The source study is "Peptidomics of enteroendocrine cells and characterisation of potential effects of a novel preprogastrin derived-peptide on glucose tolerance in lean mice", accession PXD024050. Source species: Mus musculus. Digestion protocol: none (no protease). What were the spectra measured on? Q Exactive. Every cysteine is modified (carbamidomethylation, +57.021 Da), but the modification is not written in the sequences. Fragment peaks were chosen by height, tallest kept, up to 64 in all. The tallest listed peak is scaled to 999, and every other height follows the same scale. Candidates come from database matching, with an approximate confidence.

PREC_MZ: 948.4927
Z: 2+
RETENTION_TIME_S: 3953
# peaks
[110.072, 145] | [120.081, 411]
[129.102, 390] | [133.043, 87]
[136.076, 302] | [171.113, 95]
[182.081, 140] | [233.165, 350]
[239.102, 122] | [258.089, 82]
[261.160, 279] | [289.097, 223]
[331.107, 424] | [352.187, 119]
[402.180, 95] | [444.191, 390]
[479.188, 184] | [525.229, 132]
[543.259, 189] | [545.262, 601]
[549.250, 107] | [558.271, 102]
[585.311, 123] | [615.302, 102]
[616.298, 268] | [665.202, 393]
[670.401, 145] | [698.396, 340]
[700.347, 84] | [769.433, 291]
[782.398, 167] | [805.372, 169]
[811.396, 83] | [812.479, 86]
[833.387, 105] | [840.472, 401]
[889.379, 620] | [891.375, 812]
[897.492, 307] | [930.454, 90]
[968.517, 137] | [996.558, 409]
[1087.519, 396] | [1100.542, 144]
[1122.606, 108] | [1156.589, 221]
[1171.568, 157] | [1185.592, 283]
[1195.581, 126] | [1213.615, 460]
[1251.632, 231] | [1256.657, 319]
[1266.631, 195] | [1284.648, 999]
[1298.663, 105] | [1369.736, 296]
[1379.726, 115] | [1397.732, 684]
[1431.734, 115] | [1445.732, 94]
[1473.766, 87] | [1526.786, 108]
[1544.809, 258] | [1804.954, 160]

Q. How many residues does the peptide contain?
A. Residue count: 19.

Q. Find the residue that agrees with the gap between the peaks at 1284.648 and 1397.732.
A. Gap 113.084: leucine or isoleucine (L/I), residue mass 113.084.

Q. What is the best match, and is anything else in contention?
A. VGRNSAIAAGVCGALFIGY, 0.99

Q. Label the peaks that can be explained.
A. [(1284.648, "b14"), (1397.732, "b15"), (1213.615, "b13"), (120.081, "immonium F"), (996.558, "b11"), (840.472, "b9"), (129.102, "a2"), (233.165, "LF-CO internal"), (698.396, "b7"), (1256.657, "a14"), (897.492, "b10"), (136.076, "immonium Y"), (1369.736, "a15"), (769.433, "b8"), (261.160, "LF internal"), (1544.809, "b16"), (289.097, "CGA internal"), (1156.589, "b12"), (1266.631, "b14-H2O"), (670.401, "a7"), (182.081, "y1"), (585.311, "b6"), (239.102, "y2"), (352.187, "y3"), (1379.726, "b15-H2O"), (1526.786, "b16-H2O"), (171.113, "IG internal"), (402.180, "CGAL internal"), (133.043, "immonium C(cam)"), (812.479, "a9")]

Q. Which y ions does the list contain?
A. y1, y2 and y3.